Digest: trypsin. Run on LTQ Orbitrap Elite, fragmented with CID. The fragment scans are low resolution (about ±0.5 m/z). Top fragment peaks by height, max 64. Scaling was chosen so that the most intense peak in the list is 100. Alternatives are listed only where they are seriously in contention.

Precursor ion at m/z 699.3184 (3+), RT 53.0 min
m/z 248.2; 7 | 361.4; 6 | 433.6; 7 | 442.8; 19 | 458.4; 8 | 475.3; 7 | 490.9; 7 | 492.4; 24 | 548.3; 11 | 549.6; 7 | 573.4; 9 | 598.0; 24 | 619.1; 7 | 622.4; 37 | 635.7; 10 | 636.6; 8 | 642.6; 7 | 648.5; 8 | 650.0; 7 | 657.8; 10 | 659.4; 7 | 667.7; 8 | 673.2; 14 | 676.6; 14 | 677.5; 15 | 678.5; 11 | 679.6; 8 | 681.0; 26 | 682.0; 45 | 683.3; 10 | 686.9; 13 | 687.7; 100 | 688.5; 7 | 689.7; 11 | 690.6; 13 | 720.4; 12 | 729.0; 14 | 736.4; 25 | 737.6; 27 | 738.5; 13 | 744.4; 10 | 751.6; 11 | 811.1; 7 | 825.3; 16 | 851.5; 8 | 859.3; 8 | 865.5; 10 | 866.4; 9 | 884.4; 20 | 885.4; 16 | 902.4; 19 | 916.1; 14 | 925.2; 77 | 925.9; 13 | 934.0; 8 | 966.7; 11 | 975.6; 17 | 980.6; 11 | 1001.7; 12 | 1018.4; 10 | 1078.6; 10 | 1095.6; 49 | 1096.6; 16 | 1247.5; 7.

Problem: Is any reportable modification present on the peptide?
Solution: No, none.

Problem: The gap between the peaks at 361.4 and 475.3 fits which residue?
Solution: The interval measures 113.9 and matches asparagine (N), residue mass 114.0.

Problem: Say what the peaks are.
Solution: {"248.2": "y2", "361.4": "y3", "442.8": "b9-H2O 2+", "458.4": "b4 or y4-NH3", "475.3": "y4", "490.9": "y8 2+", "492.4": "b10-H2O 2+", "548.3": "y9 2+", "573.4": "b5", "598.0": "y10 2+", "622.4": "y5", "648.5": "y11 2+", "673.2": "b13 2+", "729.0": "b14-H2O 2+", "744.4": "b7", "751.6": "y6", "859.3": "b16-H2O 2+", "865.5": "y7", "884.4": "b9-H2O", "902.4": "b9", "916.1": "b17-H2O 2+", "925.2": "b17 2+", "934.0": "y17 2+", "966.7": "b18-H2O 2+", "975.6": "b18 2+", "980.6": "y8", "1001.7": "b10", "1095.6": "y9", "1096.6": "y9 isotope"}

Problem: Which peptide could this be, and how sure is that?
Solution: TQDLDGNGTVDDNEFNLTK (very high, 99%)